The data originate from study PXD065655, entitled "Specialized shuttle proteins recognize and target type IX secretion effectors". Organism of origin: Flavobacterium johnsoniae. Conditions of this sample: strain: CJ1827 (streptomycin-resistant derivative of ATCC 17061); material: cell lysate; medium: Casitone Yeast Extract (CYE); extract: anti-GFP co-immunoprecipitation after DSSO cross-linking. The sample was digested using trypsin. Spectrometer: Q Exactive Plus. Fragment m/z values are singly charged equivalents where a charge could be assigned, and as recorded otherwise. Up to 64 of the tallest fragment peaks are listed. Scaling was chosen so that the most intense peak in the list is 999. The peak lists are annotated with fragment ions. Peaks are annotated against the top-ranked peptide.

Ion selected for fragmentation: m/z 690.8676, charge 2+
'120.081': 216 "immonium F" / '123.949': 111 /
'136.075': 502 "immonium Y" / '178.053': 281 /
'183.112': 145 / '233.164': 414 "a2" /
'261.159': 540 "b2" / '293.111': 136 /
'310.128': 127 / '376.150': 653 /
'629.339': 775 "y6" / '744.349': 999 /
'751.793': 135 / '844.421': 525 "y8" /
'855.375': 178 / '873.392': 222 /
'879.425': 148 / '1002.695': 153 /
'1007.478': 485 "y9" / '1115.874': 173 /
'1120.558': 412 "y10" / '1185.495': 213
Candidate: FIIYSQPSGNVR (0.90)
PTMs: none | Calculated monoisotopic mass: 1379.7197 Da | Precursor error: +0.6 ppm | Matched intensity: 51% | Bond coverage: 4 of 11 | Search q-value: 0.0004